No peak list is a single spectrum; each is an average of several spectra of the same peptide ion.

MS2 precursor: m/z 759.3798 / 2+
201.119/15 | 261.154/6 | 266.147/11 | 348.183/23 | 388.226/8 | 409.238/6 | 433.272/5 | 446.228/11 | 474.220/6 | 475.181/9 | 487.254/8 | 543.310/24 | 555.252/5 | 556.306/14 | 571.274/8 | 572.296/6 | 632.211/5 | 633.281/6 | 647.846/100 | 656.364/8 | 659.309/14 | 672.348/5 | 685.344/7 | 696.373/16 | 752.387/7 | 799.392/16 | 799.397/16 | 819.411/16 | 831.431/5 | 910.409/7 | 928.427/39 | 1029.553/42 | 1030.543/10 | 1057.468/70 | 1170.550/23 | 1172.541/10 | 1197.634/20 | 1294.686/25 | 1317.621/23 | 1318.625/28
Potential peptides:
- TVFLEENEFYVK, probability 99%
PTMs: none | Molecular formula: C72H104N14O22 | Theoretical neutral mass: 1516.7450 Da | Explained intensity: 43% | Order taken from the database: T1-V2, Y10-K12
Interpreted peaks:
| m/z | ion |
|---|---|
| 409.24 | y(3) |
| 556.31 | y(4) |
| 685.34 | y(5) |
| 799.40 | y(6) |
| 928.43 | y(7) |
| 1057.47 | y(8) |
| 1170.55 | y(9) |
| 1317.62 | y(10) |
| 659.31 | y(10)²⁺ |
| 201.12 | b(2) |
| 348.18 | b(3) |
| 910.41 | y(7)-H2O |
| 572.30 | b(5)-H2O |
| 1318.63 | y(10) M+1 |

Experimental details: The origin of the sample is Zea mays. MS2 fragmentation method: CID.